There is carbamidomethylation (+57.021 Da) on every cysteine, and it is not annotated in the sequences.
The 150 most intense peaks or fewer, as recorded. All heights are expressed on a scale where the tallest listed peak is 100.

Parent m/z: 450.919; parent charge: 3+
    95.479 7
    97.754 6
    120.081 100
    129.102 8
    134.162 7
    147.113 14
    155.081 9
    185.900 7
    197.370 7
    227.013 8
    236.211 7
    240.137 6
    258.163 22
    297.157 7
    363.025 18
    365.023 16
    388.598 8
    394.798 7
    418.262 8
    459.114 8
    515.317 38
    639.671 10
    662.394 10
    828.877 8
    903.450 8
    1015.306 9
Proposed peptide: QLFSVNFPGLTK (90%)
PTMs: none
Formula: C64H99N15O17
Calculated mass: 1349.7343 Da
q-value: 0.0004
Protein: Dipeptidyl aminopeptidase/acylaminoacyl peptidase (SAMN05444388_111135, A0A1M5THK4)
Species: Flavobacterium johnsoniae
Neutral mass: 1349.735 Da
Residues whose order the peaks leave open: Q1-F7, G9-T11
Fragment matches:
* 120.081 = immonium F
* 515.317 = y5+
* 258.163 = y5++
* 147.113 = y1+
* 155.081 = int(PG)
* 129.102 = y1-H2O+
* 418.262 = y4+

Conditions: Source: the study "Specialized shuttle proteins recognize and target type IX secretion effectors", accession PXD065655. Sample: Flavobacterium johnsoniae. Conditions of this sample: strain: CJ1827 (streptomycin-resistant derivative of ATCC 17061); material: cell lysate; medium: Casitone Yeast Extract (CYE); extract: anti-GFP co-immunoprecipitation after DSSO cross-linking. The digest was prepared with trypsin. Instrument: Q Exactive Plus. Processing: isotope clusters collapsed and converted to charge 1; other peaks left as measured.